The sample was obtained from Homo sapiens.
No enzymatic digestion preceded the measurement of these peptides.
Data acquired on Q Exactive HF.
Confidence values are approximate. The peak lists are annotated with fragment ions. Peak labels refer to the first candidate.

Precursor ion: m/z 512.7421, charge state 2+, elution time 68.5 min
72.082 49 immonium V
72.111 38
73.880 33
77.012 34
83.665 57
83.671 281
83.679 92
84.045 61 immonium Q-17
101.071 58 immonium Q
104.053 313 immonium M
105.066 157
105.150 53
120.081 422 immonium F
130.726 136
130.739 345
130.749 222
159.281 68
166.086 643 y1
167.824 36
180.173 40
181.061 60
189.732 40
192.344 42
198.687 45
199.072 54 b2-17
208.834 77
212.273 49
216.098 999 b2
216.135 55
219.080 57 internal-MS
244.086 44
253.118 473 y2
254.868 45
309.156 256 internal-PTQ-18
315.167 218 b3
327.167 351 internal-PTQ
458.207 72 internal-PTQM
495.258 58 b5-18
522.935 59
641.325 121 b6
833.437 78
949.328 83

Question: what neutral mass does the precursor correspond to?
(m/z − 1.00728) × 2 = 1023.470 Da.

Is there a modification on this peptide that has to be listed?
The answer is no.

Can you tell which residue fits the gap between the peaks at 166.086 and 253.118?
gap=87.032; residue=serine (S); residue mass=87.032

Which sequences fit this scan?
{"SQVPTQMSF": 0.99}

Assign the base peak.
The ion b2 gives the peak at m/z 216.098; it corresponds to the first 2 residues (SQ), charge 1+.

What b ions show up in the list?
b2, b3 and b6.

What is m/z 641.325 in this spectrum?
The peak at m/z 641.325 is b6: the first 6 residues (SQVPTQ), charge 1+.

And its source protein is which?
Short transient receptor potential channel 4-associated protein (TRPC4AP, Q8TEL6), residues 660 to 668.